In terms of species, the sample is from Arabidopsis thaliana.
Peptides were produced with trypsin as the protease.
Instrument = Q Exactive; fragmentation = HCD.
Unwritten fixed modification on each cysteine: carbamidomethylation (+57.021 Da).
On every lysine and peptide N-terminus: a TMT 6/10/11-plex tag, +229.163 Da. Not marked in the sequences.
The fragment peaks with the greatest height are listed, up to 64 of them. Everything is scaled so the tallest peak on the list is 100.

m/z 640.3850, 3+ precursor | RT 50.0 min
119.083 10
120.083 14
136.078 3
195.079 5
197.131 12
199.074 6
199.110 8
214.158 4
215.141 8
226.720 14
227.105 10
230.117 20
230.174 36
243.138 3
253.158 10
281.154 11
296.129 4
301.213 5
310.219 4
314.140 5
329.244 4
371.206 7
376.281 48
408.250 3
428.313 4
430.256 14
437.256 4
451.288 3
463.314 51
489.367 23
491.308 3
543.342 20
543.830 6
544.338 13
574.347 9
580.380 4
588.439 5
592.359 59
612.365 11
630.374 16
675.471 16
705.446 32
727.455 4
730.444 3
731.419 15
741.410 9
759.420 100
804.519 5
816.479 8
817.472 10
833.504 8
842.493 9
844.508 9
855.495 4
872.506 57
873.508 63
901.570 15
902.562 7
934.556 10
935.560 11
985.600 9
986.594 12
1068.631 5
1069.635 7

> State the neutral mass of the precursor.
1918.133 Da, i.e. (m/z − 1.00728) × 3.

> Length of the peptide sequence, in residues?
The peptide is 13 residues long.

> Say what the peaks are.
197.131 -> internal-IT-H2O, 215.141 -> internal-IT, 230.117 -> internal-TQ, 230.174 -> cleaved tag, 243.138 -> internal-EI, 301.213 -> b1, 376.281 -> y1, 408.250 -> y5-H2O^2, 430.256 -> b2, 463.314 -> y2, 543.342 -> b3, 544.338 -> b3 iso1, 574.347 -> y3-H2O, 592.359 -> y3, 612.365 -> b4-H2O, 630.374 -> b4, 705.446 -> y4, 731.419 -> a5, 741.410 -> b5-H2O, 759.420 -> b5, 816.479 -> y5-NH3, 833.504 -> y5, 844.508 -> a6, 872.506 -> b6, 873.508 -> b6 iso1, 934.556 -> y6, 935.560 -> y6 iso1, 985.600 -> b7, 1068.631 -> b8-H2O, 1069.635 -> b8-H2O iso1

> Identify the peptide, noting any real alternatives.
AEISELITQLESK, 99%

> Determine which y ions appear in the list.
y1, y2, y3, y4, y5 and y6.

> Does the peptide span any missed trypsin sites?
No, none.